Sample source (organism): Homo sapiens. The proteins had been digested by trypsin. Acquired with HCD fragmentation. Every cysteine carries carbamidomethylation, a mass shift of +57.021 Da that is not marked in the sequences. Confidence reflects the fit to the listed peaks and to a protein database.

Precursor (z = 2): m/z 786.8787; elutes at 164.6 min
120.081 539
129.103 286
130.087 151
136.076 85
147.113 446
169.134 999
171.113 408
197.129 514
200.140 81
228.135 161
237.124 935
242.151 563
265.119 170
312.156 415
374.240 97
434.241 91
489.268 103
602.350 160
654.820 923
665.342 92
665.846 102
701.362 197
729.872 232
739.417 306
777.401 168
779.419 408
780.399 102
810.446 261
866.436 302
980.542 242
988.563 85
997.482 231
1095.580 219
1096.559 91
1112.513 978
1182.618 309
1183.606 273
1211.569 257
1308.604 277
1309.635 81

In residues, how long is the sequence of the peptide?
13 residues.

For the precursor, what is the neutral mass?
Result 1571.743 Da; calc: (m/z − 1.00728) × 2.

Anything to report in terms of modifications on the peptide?
No.

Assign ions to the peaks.
ion	m/z
y1	147.113
y3	434.241
y6	779.419
y7	866.436
y8	997.482
y9	1112.513
y10	1211.569
y11 2+	654.820
b2	265.119
y1-H2O	129.103
y1-NH3	130.087
a2	237.124
internal-PV-CO	169.134
internal-PV	197.129
internal-PVD	312.156
imm. F	120.081
imm. Y	136.076

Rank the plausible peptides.
TYPVDMSPTFTWK
Probability: 99%

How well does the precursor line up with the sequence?
A theoretical m/z of 786.8738 puts the error at +6.2 ppm.

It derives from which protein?
Guanylyl cyclase C (GUCY2C, P25092), residues 404 to 416.

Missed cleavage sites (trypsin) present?
No missed cleavages.

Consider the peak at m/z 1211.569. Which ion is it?
The ion y10 accounts for m/z 1211.569: the last 10 residues (VDMSPTFTWK), charge 1+.